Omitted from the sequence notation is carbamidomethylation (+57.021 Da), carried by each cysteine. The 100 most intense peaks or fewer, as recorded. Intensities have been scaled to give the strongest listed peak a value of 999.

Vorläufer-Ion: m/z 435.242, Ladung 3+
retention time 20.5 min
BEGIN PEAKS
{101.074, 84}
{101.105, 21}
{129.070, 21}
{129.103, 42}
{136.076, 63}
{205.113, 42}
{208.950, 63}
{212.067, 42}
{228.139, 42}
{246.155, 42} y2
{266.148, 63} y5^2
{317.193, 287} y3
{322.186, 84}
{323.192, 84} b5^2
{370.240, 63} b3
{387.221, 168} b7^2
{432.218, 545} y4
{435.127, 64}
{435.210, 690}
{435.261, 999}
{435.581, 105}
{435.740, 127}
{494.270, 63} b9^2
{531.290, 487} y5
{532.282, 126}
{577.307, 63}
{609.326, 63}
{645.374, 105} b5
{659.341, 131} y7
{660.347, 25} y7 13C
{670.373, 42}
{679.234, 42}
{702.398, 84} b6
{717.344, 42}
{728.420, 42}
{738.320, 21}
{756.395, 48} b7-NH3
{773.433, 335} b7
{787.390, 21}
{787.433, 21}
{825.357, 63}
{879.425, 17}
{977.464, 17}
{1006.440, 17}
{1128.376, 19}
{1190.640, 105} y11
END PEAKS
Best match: LKQFQGAVDAAR
Assignment confidence: very strong, 99%
Could also be: none
Modifications: none
Chemical formula: C57H94N18O17
Theoretical neutral mass: 1302.7044 Da
Matched intensity: 46%
Protein match: Clathrin heavy chain (CEY00_Acc01562, A0A2R6RWQ9)
Protein positions: 1255-1266
Protein's organism: Actinidia chinensis
Measured neutral mass: 1302.704 Da

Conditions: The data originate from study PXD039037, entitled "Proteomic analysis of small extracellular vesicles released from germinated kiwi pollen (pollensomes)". Sample from Actinidia chinensis. Experimental condition: material: extracellular vesicles from pollen; treatment: germinated pollen; medium: germination medium (10% sucrose, boric acid, calcium nitrate). The proteins underwent trypsin digestion. The instrument was TripleTOF 6600.